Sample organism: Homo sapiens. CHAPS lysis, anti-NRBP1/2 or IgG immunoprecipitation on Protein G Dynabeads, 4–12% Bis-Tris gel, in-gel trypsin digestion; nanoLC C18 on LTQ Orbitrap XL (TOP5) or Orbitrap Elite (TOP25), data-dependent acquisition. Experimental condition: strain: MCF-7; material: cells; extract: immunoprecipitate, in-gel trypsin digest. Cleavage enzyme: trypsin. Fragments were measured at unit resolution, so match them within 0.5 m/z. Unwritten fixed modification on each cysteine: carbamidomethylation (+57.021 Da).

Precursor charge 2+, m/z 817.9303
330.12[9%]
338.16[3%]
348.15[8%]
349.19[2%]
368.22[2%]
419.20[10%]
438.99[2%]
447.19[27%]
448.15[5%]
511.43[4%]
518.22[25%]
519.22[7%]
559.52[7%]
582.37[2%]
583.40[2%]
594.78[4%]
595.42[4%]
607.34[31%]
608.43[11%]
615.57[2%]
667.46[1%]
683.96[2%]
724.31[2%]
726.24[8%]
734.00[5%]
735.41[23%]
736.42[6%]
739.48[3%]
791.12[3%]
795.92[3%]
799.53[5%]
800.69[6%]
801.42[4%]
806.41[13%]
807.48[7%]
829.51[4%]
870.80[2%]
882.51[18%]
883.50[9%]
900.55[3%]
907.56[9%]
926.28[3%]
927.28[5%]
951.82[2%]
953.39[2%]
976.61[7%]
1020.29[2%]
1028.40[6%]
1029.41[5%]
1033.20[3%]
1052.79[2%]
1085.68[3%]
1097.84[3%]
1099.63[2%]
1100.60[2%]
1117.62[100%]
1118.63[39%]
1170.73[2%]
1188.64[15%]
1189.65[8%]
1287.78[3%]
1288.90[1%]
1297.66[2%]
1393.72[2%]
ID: (+26)-ASYVAPLTAQPATYR
Probability correct: 85%
Competing matches: none close
Mods: an acetaldehyde adduct on the N-terminus; Precursor mass error: -0.2 ppm; Bond coverage: 8 of 14; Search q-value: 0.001; Source protein: RNA-binding protein 14 (RBM14, Q96PK6); Position in protein: 224-238; Organism: Homo sapiens; Order not shown by the fragments: A1-Y3, P6-L7, P11-T13, Y14-R15
What each peak is: y(2) = 338.16 | y(5) = 607.34 | y(6) = 735.41 | y(7) = 806.41 | y(8) = 907.56 | y(10) = 1117.62 | y(11) = 1188.64 | y(11)(2+) = 594.78 | y(12) = 1287.78 | b(3) = 348.15 | b(4) = 447.19 | b(5) = 518.22 | b(8) = 829.51 | b(9) = 900.55 | b(10) = 1028.40 | b(13) = 1297.66 | y(10)-H2O = 1099.63 | b(3)-H2O = 330.12 | b(9)-H2O = 882.51 | a(4) = 419.20 | a(8) = 801.42 | b(4) iso1 = 448.15 | b(5) iso1 = 519.22 | y(5) iso1 = 608.43 | y(6) iso1 = 736.42 | y(7) iso1 = 807.48 | b(9)-H2O iso1 = 883.50 | b(10) iso1 = 1029.41 | y(10) iso1 = 1118.63 | y(11) iso1 = 1189.65 | y(12) iso1 = 1288.90